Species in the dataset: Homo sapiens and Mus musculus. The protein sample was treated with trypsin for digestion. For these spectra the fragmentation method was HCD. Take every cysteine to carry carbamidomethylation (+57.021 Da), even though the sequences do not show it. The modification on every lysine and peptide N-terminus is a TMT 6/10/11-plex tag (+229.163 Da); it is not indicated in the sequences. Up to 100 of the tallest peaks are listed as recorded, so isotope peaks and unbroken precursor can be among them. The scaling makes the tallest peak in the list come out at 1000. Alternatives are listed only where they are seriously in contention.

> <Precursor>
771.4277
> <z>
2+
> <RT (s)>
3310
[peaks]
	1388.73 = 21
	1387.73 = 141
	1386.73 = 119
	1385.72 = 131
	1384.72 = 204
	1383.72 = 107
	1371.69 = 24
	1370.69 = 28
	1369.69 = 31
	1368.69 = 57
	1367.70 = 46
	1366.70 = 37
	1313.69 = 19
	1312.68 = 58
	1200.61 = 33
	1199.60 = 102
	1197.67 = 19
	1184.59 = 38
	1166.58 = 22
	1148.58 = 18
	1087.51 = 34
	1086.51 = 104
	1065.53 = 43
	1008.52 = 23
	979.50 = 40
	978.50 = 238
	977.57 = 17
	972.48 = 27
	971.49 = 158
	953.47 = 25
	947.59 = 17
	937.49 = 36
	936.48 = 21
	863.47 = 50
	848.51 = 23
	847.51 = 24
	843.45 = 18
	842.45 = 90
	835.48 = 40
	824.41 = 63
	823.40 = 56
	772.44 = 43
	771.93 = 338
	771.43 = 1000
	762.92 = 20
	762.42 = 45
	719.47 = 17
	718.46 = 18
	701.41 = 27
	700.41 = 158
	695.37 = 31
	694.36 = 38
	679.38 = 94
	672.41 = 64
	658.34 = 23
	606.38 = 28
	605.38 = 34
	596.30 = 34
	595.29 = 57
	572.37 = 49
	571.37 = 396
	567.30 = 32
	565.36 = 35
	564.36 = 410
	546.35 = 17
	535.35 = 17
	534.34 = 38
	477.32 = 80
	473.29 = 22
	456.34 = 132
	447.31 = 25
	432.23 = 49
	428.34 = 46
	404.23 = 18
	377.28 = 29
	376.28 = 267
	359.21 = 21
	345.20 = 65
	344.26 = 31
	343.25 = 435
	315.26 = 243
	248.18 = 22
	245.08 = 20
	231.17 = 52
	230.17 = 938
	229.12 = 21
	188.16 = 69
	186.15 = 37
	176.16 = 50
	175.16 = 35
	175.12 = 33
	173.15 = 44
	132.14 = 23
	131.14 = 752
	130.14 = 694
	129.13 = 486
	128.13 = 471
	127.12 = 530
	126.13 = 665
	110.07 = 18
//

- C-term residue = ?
  Residue: lysine (K).

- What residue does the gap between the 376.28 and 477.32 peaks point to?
  Spacing 101.04 -> threonine (T), residue mass 101.05.

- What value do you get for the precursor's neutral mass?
  1540.841 Da, from (m/z − 1.00728) × 2.

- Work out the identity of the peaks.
  y1: 376.28
y2: 477.32
y3: 564.36
y4: 679.38
y5: 842.45
y6: 971.49
y7: 1086.51
y8: 1199.60
b1: 343.25
b2: 456.34
b3: 571.37
b4: 700.41
b5: 863.47
b6: 978.50
b7: 1065.53
b8: 1166.58
y3-18: 546.35
y6-18: 953.47
a1: 315.26
a2: 428.34
a4: 672.41
a5: 835.48
precursor-18^2: 762.42
precursor^2: 771.43
internal ID: 229.12
internal DE: 245.08
whole tag: 230.17
tag reporter: 126.13
tag reporter: 127.12
tag reporter: 128.13
tag reporter: 129.13
tag reporter: 130.14
tag reporter: 131.14
tag reporter M+1: 132.14
whole tag M+1: 231.17
b1 M+1: 344.26
y1 M+1: 377.28
y3 M+1: 565.36
b3 M+1: 572.37
b4 M+1: 701.41
precursor-18^2 M+1: 762.92
precursor^2 M+1: 771.93
precursor^2 M+2: 772.44
y5 M+1: 843.45
y6 M+1: 972.48
b6 M+1: 979.50
y7 M+1: 1087.51
y8 M+1: 1200.61

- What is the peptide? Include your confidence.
  LIDEYDSTK (confidence 99%)

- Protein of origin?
  Secretogranin-3 (Scg3, P47867, Mus musculus), residues 119 to 127.

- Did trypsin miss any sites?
  There are none.